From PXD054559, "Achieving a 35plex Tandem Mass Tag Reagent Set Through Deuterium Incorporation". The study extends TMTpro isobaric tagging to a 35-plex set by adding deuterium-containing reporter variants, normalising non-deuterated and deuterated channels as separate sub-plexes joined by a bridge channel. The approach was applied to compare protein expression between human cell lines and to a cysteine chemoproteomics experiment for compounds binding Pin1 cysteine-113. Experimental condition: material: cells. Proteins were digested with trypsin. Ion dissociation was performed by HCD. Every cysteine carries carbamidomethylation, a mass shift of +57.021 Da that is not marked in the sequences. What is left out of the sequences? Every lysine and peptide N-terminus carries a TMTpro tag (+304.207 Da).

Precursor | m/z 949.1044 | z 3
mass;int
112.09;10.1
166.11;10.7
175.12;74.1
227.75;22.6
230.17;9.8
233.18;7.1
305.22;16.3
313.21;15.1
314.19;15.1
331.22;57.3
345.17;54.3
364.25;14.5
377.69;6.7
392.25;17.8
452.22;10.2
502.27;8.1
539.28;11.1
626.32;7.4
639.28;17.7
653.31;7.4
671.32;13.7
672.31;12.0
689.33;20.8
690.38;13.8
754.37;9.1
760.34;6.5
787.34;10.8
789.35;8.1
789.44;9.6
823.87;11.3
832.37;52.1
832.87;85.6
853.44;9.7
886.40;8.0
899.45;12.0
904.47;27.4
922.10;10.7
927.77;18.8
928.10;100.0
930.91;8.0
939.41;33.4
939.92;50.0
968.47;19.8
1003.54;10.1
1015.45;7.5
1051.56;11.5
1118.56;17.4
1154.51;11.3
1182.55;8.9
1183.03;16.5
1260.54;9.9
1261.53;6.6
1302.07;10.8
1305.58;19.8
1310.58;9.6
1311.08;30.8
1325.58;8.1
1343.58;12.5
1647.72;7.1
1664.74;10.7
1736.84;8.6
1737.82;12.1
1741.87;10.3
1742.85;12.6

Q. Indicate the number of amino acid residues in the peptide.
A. A total of 22 residues.

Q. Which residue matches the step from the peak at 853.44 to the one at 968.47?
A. Taking the difference yields 115.03, in agreement with aspartate (D), residue mass 115.03.

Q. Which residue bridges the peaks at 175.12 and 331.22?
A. The two peaks differ by 156.10; this matches arginine (R), residue mass 156.10.

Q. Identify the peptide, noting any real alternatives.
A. SM(+15.99)SQVDVDSGIENMEVDENDRR
Confidence: 0.99
Competing matches: n/a

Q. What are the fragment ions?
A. y1 +R = 175.12, y2 +R = 331.22, y2^2 = 166.11, y5 +END = 689.33, y5^2 = 345.17, y7^2 +VD = 452.22, y10^2 +NME = 639.28, y12^2 +IE = 760.34, y14^2 +SG = 832.37, y16^2 +VD = 939.41, b1 +S = 392.25, b2 +M(+15.99) = 539.28, b3 +S = 626.32, b4 +Q = 754.37, b5 +V = 853.44, b6 +D = 968.47, y2-H2O = 313.21, y2-NH3 = 314.19, y5-H2O = 671.32, y5-NH3 = 672.31, y6-NH3 = 787.34, y7-NH3 = 886.40, y8-NH3 = 1015.45, y16-NH3^2 = 930.91, b4-CH4SO = 690.38, b5-CH4SO = 789.44, b6-CH4SO = 904.47, b7-CH4SO = 1003.54, b8-CH4SO = 1118.56, a1 = 364.25, p-CH4SO^3 = 927.77, imm R-NH3 = 112.09, cleaved tag = 305.22, y14^2+i = 832.87, y16^2+i = 939.92